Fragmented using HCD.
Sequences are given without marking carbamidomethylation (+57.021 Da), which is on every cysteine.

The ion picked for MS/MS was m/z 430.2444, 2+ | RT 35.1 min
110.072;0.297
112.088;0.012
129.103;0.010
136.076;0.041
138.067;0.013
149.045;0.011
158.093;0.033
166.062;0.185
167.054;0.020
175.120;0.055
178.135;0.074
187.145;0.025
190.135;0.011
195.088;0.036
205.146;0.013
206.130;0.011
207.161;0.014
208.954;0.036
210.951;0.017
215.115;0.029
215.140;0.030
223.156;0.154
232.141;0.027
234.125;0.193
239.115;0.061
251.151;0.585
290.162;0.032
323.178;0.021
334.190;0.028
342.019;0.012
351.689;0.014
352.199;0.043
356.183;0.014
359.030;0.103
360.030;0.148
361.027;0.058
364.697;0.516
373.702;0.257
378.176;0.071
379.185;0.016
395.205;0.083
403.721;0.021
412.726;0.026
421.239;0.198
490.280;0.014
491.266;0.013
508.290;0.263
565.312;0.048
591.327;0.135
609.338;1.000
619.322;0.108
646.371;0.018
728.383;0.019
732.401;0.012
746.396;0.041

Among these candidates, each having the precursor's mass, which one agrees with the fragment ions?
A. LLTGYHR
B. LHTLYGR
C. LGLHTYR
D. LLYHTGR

Choice B, LHTLYGR. Count of matched b and y ions: 3 for A, 9 for B, 3 for C and 4 for D.

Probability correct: 99%
Assignments: {"imm. H": 110.07, "imm. R-NH3": 112.09, "imm. Y": 136.08, "y1-NH3": 158.09, "y1": 175.12, "internal TL-CO": 187.15, "y2-NH3": 215.12, "internal TL": 215.14, "a2": 223.16, "y2": 232.14, "internal HT": 239.12, "b2": 251.15, "b3-H2O": 334.19, "b3": 352.20, "y6-H2O++": 364.70, "y6++": 373.70, "y3-NH3": 378.18, "y3": 395.21, "parent-H2O++": 421.24, "y4-H2O": 490.28, "y4-NH3": 491.27, "y4": 508.29, "y5-H2O": 591.33, "y5": 609.34, "y6-H2O": 728.38, "y6": 746.40}